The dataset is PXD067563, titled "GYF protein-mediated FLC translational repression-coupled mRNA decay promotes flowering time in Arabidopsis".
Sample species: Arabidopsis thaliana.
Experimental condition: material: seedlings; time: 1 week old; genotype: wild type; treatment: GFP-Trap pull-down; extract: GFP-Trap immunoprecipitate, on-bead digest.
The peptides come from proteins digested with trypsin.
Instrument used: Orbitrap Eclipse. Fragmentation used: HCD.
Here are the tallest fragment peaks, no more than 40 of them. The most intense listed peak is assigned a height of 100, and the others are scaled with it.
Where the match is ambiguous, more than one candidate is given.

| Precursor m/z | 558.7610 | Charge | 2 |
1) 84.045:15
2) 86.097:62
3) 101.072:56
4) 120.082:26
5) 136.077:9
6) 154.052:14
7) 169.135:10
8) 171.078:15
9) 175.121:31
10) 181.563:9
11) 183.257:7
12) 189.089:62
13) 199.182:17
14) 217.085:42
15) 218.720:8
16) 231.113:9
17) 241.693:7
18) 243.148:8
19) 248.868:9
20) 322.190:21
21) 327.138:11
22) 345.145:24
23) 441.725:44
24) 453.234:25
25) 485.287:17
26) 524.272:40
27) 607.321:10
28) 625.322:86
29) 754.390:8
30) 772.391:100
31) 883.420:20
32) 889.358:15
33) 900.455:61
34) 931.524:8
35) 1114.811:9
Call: SEQFTAMFR (0.99)
Elemental formula: C49H73N13O15S; Monoisotopic mass: 1115.5070 Da; Error: +0.4 ppm; Bonds covered: 7 of 8; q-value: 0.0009; Cleavage: one end was not made by the enzyme; Order taken from the database: S1-E2
Interpreted peaks:
1) 84.045:15 = Imm-E-H2O
2) 86.097:62 = ?
3) 101.072:56 = Imm-Q
4) 120.082:26 = Imm-F
5) 136.077:9 = ?
6) 154.052:14 = ?
7) 169.135:10 = ?
8) 171.078:15 = ?
9) 175.121:31 = y1
10) 181.563:9 = ?
11) 183.257:7 = ?
12) 189.089:62 = a2
13) 199.182:17 = ?
14) 217.085:42 = b2
15) 218.720:8 = ?
16) 231.113:9 = ?
17) 241.693:7 = ?
18) 243.148:8 = ?
19) 248.868:9 = ?
20) 322.190:21 = y2
21) 327.138:11 = b3-H2O
22) 345.145:24 = b3
23) 441.725:44 = y7-H2O^2
24) 453.234:25 = y3
25) 485.287:17 = ?
26) 524.272:40 = y4
27) 607.321:10 = ?
28) 625.322:86 = y5
29) 754.390:8 = ?
30) 772.391:100 = y6
31) 883.420:20 = y7-NH3
32) 889.358:15 = ?
33) 900.455:61 = y7
34) 931.524:8 = ?
35) 1114.811:9 = ?